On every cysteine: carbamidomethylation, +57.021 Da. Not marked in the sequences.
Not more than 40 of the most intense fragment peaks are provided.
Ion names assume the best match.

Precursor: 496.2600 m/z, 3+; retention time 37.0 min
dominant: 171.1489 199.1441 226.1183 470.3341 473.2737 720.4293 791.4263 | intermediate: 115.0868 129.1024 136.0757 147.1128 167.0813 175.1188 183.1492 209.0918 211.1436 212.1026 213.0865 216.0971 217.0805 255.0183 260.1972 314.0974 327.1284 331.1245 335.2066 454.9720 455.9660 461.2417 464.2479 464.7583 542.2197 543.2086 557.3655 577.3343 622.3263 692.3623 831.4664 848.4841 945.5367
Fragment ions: 147.11 -> y_1; 260.20 -> y_2; 470.33 -> y_4; 557.37 -> y_5; 720.43 -> y_6; 848.48 -> y_7; 945.54 -> y_8; 473.27 -> y_8(2+); 216.10 -> b_2; 331.12 -> b_3; 542.22 -> b_5; 129.10 -> y_1-18; 831.47 -> y_7-17; 464.76 -> y_8-17(2+); 314.10 -> b_3-17; 327.13 -> internal DPN; 461.24 -> internal YSPI; 136.08 -> Imm-Y
Plausible peptides:
1) SQDPNPQYSPIIK [good, 90%]
PTMs: none | Calculated monoisotopic mass: 1485.7464 Da | Intensity explained: 46% | Backbone bonds with an ion: 9 of 12 | Protein: SH2 domain-containing protein 2A (SH2D2A, Q9NP31) | Protein positions: 209-221

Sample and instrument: In terms of species, the sample is from Homo sapiens. The proteins underwent trypsin digestion. How were the ions fragmented? By HCD.